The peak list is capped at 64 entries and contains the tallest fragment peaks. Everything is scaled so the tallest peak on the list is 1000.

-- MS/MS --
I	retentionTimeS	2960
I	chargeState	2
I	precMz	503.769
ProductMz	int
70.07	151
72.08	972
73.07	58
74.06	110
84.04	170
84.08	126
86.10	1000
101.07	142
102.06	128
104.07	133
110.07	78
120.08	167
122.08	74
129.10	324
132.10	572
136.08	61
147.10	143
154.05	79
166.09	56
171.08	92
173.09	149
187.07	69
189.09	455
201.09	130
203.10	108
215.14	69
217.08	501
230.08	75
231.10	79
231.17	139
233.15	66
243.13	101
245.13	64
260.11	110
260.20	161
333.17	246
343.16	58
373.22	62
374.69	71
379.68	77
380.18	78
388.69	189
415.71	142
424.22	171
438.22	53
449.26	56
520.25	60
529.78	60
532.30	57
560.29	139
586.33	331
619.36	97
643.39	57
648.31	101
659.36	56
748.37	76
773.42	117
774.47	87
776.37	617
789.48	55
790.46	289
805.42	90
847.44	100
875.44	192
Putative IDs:
#1 SEFRQQVL: 99%
Molecular formula: C44H71N13O14; Matched intensity: 60%; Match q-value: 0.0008; Species: Homo sapiens
Labelled peaks: 132.10 is y1, 231.17 is y2, 643.39 is y5, 790.46 is y6, 217.08 is b2, 520.25 is b4, 648.31 is b5, 776.37 is b6, 388.69 is b6^2, 875.44 is b7, 438.22 is b7^2, 773.42 is y6-NH3, 379.68 is b6-H2O^2, 380.18 is b6-NH3^2, 189.09 is a2, 748.37 is a6, 847.44 is a7, 560.29 is internal FRQQ, 72.08 is immonium V, 84.04 is immonium E-H2O, 86.10 is immonium L/I, 101.07 is immonium Q, 102.06 is immonium E, 120.08 is immonium F

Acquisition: The sample material stems from Homo sapiens. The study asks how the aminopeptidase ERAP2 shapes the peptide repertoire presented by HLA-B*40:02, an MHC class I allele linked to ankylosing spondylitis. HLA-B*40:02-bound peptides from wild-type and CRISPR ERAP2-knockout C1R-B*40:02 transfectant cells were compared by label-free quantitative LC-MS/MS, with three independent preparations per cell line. Conditions of this sample: strain: HMy2.C1R transfected with HLA-B*40:02; material: B lymphoblastoid cells; extract: HLA class I-bound peptides (W6/32 immunoaffinity, acid elution). The peptides were not produced by a protease digestion step. Precursors were fragmented using HCD; instrument: Q Exactive.